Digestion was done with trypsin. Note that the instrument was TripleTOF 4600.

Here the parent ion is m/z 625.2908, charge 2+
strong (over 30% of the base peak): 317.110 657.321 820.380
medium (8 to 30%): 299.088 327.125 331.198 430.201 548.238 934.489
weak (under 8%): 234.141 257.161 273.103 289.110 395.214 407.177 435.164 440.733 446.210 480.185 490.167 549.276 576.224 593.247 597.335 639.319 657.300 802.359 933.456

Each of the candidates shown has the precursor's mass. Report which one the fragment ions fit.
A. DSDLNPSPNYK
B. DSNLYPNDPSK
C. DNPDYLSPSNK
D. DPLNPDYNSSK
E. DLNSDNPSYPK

DSNLYPNDPSK (B). b and y ions that find a matching peak: 0 for A, 8 for B, 1 for C, 1 for D and 2 for E.

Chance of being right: 0.99
Ions assigned: y2 at 234.141 | a3 at 289.110 | b3 at 317.110 | y3 at 331.198 | b4 at 430.201 | b5-NH3 at 576.224 | b5 at 593.247 | y6-H2O at 639.319 | y6 at 657.321 | y7-H2O at 802.359 | y7 at 820.380 | y8 at 933.456